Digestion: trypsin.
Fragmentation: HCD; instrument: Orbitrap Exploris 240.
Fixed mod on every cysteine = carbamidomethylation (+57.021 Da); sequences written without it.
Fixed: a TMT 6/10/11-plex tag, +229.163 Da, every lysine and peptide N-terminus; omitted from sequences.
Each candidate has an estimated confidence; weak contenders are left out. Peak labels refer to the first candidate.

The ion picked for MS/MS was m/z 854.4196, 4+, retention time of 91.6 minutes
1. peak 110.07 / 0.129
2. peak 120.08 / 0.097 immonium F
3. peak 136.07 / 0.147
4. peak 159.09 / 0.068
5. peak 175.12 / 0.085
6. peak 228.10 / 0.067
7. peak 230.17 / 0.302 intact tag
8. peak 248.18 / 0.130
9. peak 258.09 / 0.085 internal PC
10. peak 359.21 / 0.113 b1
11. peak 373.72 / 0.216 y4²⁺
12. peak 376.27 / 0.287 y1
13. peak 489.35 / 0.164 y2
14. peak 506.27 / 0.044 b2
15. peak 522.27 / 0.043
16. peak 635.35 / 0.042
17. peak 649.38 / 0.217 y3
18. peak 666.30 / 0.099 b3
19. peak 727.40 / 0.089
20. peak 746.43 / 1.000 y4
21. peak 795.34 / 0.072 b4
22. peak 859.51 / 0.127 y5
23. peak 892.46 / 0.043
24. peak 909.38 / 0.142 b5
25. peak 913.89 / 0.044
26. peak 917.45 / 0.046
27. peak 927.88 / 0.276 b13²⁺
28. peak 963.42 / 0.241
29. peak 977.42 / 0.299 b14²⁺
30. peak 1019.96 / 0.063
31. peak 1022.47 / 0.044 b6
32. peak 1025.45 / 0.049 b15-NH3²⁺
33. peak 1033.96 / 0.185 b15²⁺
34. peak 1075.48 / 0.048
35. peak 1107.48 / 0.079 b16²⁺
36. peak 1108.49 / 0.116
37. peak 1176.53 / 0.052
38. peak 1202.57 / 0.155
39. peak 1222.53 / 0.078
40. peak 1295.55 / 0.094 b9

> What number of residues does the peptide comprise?
The peptide has 24 residues.

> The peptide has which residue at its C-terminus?
Lysine, written K.

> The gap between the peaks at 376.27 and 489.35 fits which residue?
The gap comes to 113.08. The residue that fits is leucine or isoleucine (L/I), residue mass 113.08.

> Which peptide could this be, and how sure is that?
EFCENLSADCRENVIM[Oxidation]TQILPCIK
Confidence: almost certain, 99%